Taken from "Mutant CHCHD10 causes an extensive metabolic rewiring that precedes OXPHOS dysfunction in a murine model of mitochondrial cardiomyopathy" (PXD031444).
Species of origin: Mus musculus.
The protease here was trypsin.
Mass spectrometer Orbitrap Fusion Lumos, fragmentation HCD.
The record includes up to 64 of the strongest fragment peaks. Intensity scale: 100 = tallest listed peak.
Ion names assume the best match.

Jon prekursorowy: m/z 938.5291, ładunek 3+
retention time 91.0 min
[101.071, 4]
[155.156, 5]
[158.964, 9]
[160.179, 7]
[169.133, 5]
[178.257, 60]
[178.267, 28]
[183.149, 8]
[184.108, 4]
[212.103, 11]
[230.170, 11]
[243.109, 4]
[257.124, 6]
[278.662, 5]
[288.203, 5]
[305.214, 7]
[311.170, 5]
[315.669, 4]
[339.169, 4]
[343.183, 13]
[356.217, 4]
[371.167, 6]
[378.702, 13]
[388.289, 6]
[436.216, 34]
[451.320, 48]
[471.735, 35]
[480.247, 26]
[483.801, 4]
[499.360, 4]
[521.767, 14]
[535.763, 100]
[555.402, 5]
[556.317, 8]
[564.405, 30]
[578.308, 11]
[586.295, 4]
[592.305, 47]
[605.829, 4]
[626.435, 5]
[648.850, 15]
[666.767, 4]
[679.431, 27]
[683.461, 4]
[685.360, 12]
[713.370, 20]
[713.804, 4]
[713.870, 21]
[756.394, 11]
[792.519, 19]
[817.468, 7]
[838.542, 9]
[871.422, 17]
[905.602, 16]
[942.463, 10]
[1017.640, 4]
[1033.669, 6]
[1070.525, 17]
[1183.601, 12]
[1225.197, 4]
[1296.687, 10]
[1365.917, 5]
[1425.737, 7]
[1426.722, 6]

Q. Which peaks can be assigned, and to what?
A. imm(Q) at 101.07, NQ internal at 243.11, QQ internal at 257.12, b_3++ at 278.66, whole tag at 305.21, b_4++ at 343.18, ILE internal at 356.22, NQQ internal at 371.17, b_5++ at 378.70, b_6++ at 436.22, y_1 at 451.32, b_7++ at 471.74, b_8++ at 535.76, b_3 at 556.32, y_2 at 564.41, b_9++ at 592.31, b_10++ at 648.85, y_3 at 679.43, b_4 at 685.36, b_11++ at 713.37, b_11++ M+1 at 713.87, b_5 at 756.39, y_4 at 792.52, b_6 at 871.42, y_5 at 905.60, b_7 at 942.46, y_6 at 1033.67, b_8 at 1070.53, b_9 at 1183.60, b_10 at 1296.69, b_11 at 1425.74

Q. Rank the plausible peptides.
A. (tmtpro)-GGHEADAQILELNQQLLDLK(tmtpro)
Probability: 99%
Alternatives: none close

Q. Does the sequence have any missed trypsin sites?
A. No missed cleavages.